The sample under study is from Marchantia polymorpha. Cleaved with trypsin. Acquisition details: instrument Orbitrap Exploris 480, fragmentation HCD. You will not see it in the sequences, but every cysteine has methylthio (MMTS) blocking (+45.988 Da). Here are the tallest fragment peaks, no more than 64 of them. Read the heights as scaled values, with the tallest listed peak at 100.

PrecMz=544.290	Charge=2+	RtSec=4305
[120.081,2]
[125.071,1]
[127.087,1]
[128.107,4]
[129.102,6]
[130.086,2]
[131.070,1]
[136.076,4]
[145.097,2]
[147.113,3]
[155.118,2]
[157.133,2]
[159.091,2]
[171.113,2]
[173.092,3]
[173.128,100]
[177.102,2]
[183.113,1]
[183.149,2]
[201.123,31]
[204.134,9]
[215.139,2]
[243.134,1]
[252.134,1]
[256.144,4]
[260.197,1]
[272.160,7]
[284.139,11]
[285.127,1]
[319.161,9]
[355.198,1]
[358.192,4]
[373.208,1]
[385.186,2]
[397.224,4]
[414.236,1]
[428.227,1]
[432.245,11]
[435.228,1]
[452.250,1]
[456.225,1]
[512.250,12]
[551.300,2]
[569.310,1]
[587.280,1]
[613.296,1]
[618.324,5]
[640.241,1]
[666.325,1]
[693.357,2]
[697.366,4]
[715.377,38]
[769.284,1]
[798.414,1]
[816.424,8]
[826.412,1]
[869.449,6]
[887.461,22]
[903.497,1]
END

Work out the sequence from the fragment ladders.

The uncharged mass of the precursor at m/z 544.290 (2+) is 1086.565 Da.

In the y series, reading runs from the C-terminus and begins at water plus a proton (19.018):
y1 147.113: +128.095 = K
y2 204.134: +57.021 = G
y3 319.161: +115.027 = D
y4 432.245: +113.084 = L/I
y5 618.324: +186.079 = W
y6 715.377: +97.053 = P
y7 816.424: +101.047 = T
y8 887.461: +71.037 = A
Difference between MH+ and the last y ion: 200.11 = maybe L/I + S, or T + V; order not shown

b ions read from the N-terminal end; the starting point is a proton (1.007):
b2 201.123: +200.116 = maybe L/I + S, or T + V; order not shown
b3 272.160: +71.037 = A
b4 373.208: +101.048 = T

Putting the steps together: [gap 200.116]ATPWLDGK. This is not a full sequence. L is written for L/I.

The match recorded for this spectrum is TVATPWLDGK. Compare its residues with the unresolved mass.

200.116 = TV (calculated 200.116)
The whole peptide comes to 1086.571 Da, against 1086.565 measured.

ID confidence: high
What each peak is: 129.102 y1-18 | 130.086 y1-17 | 145.097 internal AT-28 | 147.113 y1 | 159.091 immonium W | 171.113 internal VA | 173.092 internal AT | 173.128 a2 | 183.113 b2-18 | 201.123 b2 | 204.134 y2 | 256.144 internal PW-28 | 272.160 b3 | 284.139 internal PW | 319.161 y3 | 355.198 b4-18 | 358.192 y6^2+ | 373.208 b4 | 385.186 internal TPW | 397.224 internal PWL | 414.236 y4-18 | 432.245 y4 | 435.228 y8-18^2+ | 452.250 b5-18 | 456.225 internal ATPW | 512.250 internal PWLD | 618.324 y5 | 697.366 y6-18 | 715.377 y6 | 798.414 y7-18 | 816.424 y7 | 869.449 y8-18 | 887.461 y8